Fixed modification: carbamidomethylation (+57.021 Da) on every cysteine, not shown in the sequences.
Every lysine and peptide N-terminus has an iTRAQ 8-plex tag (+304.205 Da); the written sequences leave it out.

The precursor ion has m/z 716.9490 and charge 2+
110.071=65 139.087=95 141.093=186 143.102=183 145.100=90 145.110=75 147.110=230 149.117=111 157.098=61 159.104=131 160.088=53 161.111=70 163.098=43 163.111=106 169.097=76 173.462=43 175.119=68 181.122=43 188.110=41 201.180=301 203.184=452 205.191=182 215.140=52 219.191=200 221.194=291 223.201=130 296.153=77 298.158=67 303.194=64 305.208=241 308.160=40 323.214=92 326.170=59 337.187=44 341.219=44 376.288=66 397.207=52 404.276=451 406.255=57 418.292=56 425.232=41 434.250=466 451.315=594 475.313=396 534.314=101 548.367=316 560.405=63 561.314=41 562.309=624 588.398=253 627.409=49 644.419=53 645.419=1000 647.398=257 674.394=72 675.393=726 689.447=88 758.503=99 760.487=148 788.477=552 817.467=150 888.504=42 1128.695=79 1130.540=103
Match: EQLLPPK (0.98)
Precursor mass error: -5.3 ppm | Explained intensity: 45% | Backbone bonds with an ion: 6 of 6 | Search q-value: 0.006
Annotated peaks: 451.315 -> y1+, 548.367 -> y2+, 645.419 -> y3+, 758.503 -> y4+, 434.250 -> b1+, 562.309 -> b2+, 675.393 -> b3+, 788.477 -> b4+, 627.409 -> y3-H2O+, 406.255 -> a1+, 534.314 -> a2+, 647.398 -> a3+, 760.487 -> a4+

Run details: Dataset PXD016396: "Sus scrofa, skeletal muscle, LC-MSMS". The sample originates from Sus scrofa domesticus. The digestion used trypsin. Tandem mass spectra were obtained on Orbitrap Fusion by means of HCD fragmentation.